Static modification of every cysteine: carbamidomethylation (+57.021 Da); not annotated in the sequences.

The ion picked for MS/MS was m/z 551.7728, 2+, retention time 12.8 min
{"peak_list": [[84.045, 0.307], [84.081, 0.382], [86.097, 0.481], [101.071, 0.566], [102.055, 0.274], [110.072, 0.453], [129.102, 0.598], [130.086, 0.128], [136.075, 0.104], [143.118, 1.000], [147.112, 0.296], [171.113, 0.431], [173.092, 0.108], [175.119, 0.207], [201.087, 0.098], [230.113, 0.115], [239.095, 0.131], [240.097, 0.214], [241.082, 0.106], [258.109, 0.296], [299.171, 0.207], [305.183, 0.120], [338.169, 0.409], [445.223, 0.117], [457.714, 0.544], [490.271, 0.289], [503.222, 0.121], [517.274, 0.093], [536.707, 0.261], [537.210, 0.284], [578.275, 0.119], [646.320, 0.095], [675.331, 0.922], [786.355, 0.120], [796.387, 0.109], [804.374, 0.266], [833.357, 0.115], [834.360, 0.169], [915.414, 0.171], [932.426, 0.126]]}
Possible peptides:
#1 AVQEPSGEGTK, near certain
Chemical formula: C45H75N13O19
Theoretical neutral mass: 1101.5302 Da
Precursor error: +0.8 ppm
Cleavages seen: 6 of 10
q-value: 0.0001
Taxon: Giardia intestinalis
Observed mass: 1101.531 Da
Matched peaks:
147.112: y1 +K
305.183: y3 +GT
578.275: y6 +SGE
675.331: y7 +P
338.169: y7++
804.374: y8 +E
932.426: y9 +Q
171.113: b2 +AV
299.171: b3 +Q
129.102: y1-H2O
130.086: y1-NH3
786.355: y8-H2O
915.414: y9-NH3
457.714: y9-H2O++
143.118: a2
230.113: internal QE-CO
240.097: internal QE-H2O
258.109: internal QE
84.045: immonium E-H2O
84.081: immonium K-NH3
101.071: immonium Q
102.055: immonium E

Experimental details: Taxonomy: Giardia lamblia ATCC 50803. Digestion was done with trypsin. Acquired on Q Exactive Plus with HCD.